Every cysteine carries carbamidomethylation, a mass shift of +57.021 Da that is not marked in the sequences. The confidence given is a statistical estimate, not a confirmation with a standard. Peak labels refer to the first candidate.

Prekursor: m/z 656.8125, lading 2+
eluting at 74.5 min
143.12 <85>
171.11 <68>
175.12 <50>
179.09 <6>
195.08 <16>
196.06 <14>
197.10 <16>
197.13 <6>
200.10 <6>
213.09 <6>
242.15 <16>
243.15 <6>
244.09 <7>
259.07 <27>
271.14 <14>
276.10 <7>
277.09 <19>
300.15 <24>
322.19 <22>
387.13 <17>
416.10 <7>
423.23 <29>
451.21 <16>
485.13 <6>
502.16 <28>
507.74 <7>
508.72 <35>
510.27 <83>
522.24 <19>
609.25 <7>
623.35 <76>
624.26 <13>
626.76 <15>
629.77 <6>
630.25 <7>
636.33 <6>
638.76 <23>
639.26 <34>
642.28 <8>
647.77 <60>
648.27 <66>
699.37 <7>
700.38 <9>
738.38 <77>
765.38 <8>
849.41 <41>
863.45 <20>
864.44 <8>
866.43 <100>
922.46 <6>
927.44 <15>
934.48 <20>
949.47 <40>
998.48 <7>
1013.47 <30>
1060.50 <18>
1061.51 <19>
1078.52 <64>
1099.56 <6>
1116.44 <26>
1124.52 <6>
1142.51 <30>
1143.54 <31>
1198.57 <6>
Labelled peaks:
175.12 → y1 +R
322.19 → y2 +F
423.23 → y3 +T
510.27 → y4 +S
623.35 → y5 +L
738.38 → y6 +D
866.43 → y7 +Q
1013.47 → y8 +M[Oxidation]
1142.51 → y9 +E
171.11 → b2 +AV
300.15 → b3 +E
849.41 → y7-NH3
949.47 → y8-CH4SO
1078.52 → y9-CH4SO
927.44 → b9-CH4SO
143.12 → a2
244.09 → internal QD
259.07 → internal EM[Oxidation]-H2O
276.10 → internal M[Oxidation]Q
277.09 → internal EM[Oxidation]
Peptide call: AVEM[Oxidation]QDLSTFR
Assignment confidence: 0.99
Modified residues: oxidation on M4 | Elemental formula: C55H89N15O20S | Monoisotopic mass: 1311.6129 Da | Error: -1.9 ppm | Matched intensity: 57% | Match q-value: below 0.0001 | Precursor neutral mass: 1311.610 Da

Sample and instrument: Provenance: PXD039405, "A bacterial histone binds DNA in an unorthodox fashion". Conditions of this sample: organism: Bdellovibrio bacteriovorus; material: cells; extract: whole cell extract; method: Q Exactive, HCD, 120 min gradient. Proteins were digested with trypsin. MS2 fragmentation method: HCD.